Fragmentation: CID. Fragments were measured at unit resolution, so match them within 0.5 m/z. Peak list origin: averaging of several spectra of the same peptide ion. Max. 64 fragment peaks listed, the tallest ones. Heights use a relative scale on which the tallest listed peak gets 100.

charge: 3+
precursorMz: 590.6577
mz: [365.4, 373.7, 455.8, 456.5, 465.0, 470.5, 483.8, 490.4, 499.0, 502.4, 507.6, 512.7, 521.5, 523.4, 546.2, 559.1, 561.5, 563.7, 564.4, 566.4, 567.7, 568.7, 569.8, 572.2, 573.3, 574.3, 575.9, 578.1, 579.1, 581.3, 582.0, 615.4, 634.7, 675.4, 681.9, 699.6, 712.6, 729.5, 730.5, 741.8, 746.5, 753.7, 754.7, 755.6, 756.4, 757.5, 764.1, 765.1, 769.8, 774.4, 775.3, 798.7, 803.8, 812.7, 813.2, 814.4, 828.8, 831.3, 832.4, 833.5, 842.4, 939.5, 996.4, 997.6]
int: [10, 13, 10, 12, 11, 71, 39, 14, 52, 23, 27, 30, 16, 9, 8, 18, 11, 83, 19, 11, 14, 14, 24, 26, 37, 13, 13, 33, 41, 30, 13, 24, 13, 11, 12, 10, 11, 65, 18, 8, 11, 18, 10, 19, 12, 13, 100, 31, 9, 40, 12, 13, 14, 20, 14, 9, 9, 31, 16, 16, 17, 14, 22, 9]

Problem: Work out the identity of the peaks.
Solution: 502.4 [y4]; 615.4 [y5 +L]; 729.5 [y6 +N]; 365.4 [y6 2+]; 470.5 [y8 2+ +PL]; 499.0 [y9 2+ +G]; 764.1 [y13 2+]; 675.4 [b5]; 774.4 [b6 +V]; 831.3 [b7 +G]; 465.0 [b8 2+ +P]; 521.5 [b9 2+ +L]; 578.1 [b10 2+ +N]; 699.6 [b12 2+ +LE]; 812.7 [b14 2+ +LI]; 730.5 [y6 isotope]; 775.3 [b6 isotope]; 832.4 [b7 isotope]

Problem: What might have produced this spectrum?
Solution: NEFHFVGPLNLELIK [99%]

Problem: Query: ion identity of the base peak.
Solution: For m/z 764.1, the assignment is y13 2+: the last 13 residues (FHFVGPLNLELIK), charge 2+.